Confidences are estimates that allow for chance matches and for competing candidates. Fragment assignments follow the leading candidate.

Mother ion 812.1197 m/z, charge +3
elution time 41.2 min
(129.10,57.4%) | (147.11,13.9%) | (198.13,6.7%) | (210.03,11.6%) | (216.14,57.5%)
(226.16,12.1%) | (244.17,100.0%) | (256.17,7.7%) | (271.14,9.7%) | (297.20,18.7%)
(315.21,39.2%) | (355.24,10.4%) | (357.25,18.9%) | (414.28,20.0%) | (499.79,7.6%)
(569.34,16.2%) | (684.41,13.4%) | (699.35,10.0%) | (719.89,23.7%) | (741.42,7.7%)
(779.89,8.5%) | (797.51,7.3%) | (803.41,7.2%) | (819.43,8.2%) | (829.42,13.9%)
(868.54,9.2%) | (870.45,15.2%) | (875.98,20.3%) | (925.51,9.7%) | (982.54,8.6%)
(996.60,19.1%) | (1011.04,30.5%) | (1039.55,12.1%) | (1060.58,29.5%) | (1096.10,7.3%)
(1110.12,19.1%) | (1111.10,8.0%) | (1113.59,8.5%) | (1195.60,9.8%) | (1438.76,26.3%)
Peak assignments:
y1 +K: 147.11
y2 +P: 244.17
y3 +I: 357.25
y5 +PD: 569.34
y7 +AT: 741.42
y9++ +KE: 499.79
y10 +D: 1113.59
y13 +PEV: 1438.76
y13++: 719.89
y15++ +AQ: 819.43
y16++ +I: 875.98
y17++ +V: 925.51
y18++ +N: 982.54
y19++ +G: 1011.04
y20++ +V: 1060.58
y21++ +V: 1110.12
b2 +SK: 216.14
b3 +V: 315.21
b4 +V: 414.28
b7 +GNV: 684.41
b9 +IA: 868.54
b10 +Q: 996.60
b20++: 1039.55
b21++ +I: 1096.10
y1-H2O: 129.10
y2-H2O: 226.16
b2-H2O: 198.13
b3-H2O: 297.20
VVG internal: 256.17
VGN internal: 271.14
What it could be:
* SKVVGNVIAQPEVDKEATPDIPK	near certain, 99%
Modifications: none
Elemental formula: C107H180N28O36
Matched intensity: 86%
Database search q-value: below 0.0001
Precursor neutral mass: 2433.337 Da

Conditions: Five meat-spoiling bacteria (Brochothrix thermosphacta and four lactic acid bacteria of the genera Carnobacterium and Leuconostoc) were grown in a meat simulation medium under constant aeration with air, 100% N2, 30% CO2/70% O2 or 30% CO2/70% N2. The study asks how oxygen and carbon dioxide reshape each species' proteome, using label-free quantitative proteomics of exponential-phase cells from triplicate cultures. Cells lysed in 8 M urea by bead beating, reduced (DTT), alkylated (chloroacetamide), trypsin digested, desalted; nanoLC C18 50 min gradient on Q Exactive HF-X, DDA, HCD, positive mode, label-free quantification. The enzyme used for digestion was trypsin. Tandem mass spectra were obtained on Q Exactive HF-X by means of HCD fragmentation.